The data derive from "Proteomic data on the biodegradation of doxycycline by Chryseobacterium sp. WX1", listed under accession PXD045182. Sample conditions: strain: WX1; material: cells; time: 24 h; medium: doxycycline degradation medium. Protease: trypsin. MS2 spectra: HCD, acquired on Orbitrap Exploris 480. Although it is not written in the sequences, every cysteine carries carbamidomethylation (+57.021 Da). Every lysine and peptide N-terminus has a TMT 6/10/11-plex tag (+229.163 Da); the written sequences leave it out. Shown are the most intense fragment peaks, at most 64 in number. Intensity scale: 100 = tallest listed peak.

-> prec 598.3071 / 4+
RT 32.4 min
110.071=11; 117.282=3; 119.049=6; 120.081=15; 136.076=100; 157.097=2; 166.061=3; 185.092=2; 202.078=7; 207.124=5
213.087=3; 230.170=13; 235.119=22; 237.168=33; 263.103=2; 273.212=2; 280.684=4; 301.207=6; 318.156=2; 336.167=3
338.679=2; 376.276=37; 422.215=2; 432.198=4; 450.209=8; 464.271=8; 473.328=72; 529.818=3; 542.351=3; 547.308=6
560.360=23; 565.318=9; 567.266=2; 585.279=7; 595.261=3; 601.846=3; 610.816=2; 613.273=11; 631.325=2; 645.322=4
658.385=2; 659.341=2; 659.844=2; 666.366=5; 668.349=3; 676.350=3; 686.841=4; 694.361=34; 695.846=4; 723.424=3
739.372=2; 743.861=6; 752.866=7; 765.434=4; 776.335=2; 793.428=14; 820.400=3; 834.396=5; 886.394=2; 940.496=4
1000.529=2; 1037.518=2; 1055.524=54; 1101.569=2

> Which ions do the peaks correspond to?
Imm-H (110.071), Imm-F (120.081), Imm-Y (136.076), internal SP-CO (157.097), internal SP (185.092), internal PH-CO (207.124), internal DP (213.087), intact tag (230.170), internal PH (235.119), y(2)++ (237.168), internal FD (263.103), a(1) (273.212), y(3)++ (280.684), b(1) (301.207), internal PHT-H2O (318.156), internal PHT (336.167), y(1) (376.276), internal PHTN (450.209), b(2) (464.271), y(2) (473.328), y(3)-H2O (542.351), b(3)-H2O (547.308), y(3) (560.360), b(3) (565.318), y(8)-H2O++ (610.816), internal PHTNY (613.273), b(9)++ (645.322), y(9)-H2O++ (659.341), y(9)-H2O++ isotope (659.844), a(4) (666.366), y(9)++ (668.349), b(4)-H2O (676.350), b(10)-H2O++ (686.841), b(4) (694.361), b(10)++ (695.846), y(4) (723.424), b(11)-H2O++ (743.861), b(11)++ (752.866), a(5) (765.434), internal PHTNYY (776.335), b(5) (793.428), b(12)++ (834.396), b(6) (940.496), y(6) (1000.529), b(7)-H2O (1037.518), b(7) (1055.524), y(7) (1101.569)

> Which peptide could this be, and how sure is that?
AYTEVFDPHTNYYSPK (near certain)